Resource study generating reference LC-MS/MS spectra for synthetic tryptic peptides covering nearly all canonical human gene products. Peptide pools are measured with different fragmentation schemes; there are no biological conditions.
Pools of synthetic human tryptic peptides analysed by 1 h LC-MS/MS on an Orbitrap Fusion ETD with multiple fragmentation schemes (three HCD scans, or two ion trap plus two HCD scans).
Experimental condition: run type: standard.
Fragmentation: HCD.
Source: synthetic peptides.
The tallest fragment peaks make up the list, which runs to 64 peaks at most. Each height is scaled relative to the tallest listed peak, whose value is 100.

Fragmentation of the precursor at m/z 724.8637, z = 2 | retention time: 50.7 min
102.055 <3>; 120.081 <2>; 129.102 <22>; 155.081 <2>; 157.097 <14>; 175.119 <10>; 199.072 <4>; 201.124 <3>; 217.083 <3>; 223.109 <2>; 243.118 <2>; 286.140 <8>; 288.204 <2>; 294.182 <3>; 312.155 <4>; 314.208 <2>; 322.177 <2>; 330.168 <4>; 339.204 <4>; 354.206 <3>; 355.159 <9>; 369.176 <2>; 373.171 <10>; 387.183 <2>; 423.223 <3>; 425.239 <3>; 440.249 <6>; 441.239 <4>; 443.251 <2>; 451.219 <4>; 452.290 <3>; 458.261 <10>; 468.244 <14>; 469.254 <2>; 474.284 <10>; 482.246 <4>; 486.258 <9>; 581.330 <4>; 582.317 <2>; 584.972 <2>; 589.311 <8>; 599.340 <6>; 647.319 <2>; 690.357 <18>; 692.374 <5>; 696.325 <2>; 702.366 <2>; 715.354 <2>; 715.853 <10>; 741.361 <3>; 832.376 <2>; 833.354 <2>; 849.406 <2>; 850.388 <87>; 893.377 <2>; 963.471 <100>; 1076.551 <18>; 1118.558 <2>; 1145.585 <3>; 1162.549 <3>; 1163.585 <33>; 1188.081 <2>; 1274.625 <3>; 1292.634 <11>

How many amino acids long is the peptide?
The peptide is 12 residues long.

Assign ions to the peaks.
102.055 = immonium E, 129.102 = a2, 157.097 = b2, 175.119 = y1, 199.072 = int. ES-H2O, 201.124 = int. SL, 217.083 = int. ES, 286.140 = b3, 288.204 = y2, 312.155 = int. ESL-H2O, 314.208 = int. SLI, 330.168 = int. ESL, 355.159 = b4-H2O, 373.171 = b4, 443.251 = int. ESLI, 458.261 = a5, 468.244 = b5-H2O, 474.284 = y3, 482.246 = y7 2+, 486.258 = b5, 581.330 = b6-H2O, 589.311 = y4, 599.340 = b6, 690.357 = y5, 715.853 = precursor-H2O 2+, 741.361 = b7-H2O, 832.376 = y6-H2O, 833.354 = y6-NH3, 850.388 = y6, 963.471 = y7, 1076.551 = y8, 1145.585 = y9-H2O, 1163.585 = y9, 1274.625 = b11, 1292.634 = y10

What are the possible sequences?
GVESLIC(cam)TDWIR, very high, 99%

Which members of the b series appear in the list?
b2, b3, b4, b5, b6 and b11.

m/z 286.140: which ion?
m/z 286.140 is assigned as b3, that is, the first 3 residues (GVE), charge 1+.